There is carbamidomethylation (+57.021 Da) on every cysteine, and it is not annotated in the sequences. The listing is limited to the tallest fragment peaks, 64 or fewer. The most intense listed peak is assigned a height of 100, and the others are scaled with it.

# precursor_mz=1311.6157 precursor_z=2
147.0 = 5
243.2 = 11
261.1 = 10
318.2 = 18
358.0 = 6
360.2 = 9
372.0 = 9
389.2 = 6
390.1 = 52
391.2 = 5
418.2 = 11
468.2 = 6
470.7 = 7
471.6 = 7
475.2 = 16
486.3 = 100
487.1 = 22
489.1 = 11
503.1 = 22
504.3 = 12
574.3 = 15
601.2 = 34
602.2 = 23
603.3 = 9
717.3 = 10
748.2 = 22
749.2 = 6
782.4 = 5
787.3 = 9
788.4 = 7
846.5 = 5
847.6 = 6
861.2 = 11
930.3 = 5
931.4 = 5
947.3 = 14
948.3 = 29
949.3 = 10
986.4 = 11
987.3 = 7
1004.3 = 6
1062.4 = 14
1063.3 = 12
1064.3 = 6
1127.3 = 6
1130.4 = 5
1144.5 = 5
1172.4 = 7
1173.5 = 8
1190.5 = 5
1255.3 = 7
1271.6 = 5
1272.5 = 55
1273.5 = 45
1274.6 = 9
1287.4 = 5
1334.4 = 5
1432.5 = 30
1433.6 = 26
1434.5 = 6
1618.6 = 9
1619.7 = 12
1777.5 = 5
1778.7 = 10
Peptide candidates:
* IEM[Oxidation]LVDEGTWCPLNSLFDPAGNK - near certain
Modifications: oxidation on M3 | Monoisotopic mass: 2621.2142 Da | Bonds covered: 18 of 22 | Observed mass: 2621.217 Da | Stretches of unproven order: I1-E2, V5-D6, G8-T9, P12-L13
Fragment assignments: y1 (147.0), y2 (261.1), y3 (318.2), y4 (389.2), y5 (486.3), y6 (601.2), y7 (748.2), y8 (861.2), y9 (948.3), y10 (1062.4), y12 (1272.5), y13 (1432.5), y14 (1618.6), b2 (243.2), b3 (390.1), b4 (503.1), b6 (717.3), b7 (846.5), b9 (1004.3), b10 (1190.5), y5-H2O (468.2), y9-H2O (930.3), b9-H2O (986.4), b10-H2O (1172.4), b10-NH3 (1173.5), a4 (475.2), a5 (574.3), b3-H2O or y4-NH3 (372.0), b3 isotope (391.2), y5 isotope (487.1), y7 isotope (749.2), y9 isotope (949.3), b9-H2O isotope (987.3), y10 isotope (1063.3), y12 isotope (1273.5), y13 isotope (1433.6), y14 isotope (1619.7)

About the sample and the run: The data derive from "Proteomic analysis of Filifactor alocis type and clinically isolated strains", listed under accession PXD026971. Organism of origin: Filifactor alocis. Recorded for this sample: material: cells; medium: fastidious anaerobe agar; time: 3 days; extract: tryptic digest (PreOmics iST). Protease used: trypsin. Note that the data were acquired on Orbitrap Fusion with HCD fragmentation. Expect fragment mass errors of up to 0.5 m/z.